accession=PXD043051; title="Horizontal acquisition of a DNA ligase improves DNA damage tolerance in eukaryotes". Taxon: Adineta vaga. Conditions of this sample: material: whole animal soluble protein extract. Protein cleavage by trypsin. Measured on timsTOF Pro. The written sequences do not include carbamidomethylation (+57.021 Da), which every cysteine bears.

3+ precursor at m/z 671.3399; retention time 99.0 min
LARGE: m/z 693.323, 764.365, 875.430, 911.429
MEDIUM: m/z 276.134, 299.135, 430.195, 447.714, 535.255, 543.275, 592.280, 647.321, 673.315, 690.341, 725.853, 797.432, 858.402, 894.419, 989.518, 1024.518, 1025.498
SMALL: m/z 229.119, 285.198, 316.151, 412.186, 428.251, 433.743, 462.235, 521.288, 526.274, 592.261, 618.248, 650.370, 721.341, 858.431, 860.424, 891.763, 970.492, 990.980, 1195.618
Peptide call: DLSNIFQGILFATGECVK
Confidence: 99%
Modifications: only the fixed ones
Error: -5.3 ppm
Intensity explained: 75%
Cleavages seen: 12 of 17
Order not fixed by the main ion series: D1-L2, Q7-G8, E15-K18
Peak assignments:
- 229.119: b2
- 276.134: internal-FQ
- 316.151: b3
- 412.186: b4-18
- 428.251: internal-LSNI
- 430.195: b4
- 462.235: internal-SNIF
- 535.255: y4
- 543.275: b5
- 592.280: y5
- 673.315: b6-17
- 690.341: b6
- 693.323: y6
- 764.365: y7
- 858.402: b8-17
- 875.430: b8
- 894.419: y8-17
- 911.429: y8
- 970.492: b9-18
- 1024.518: y9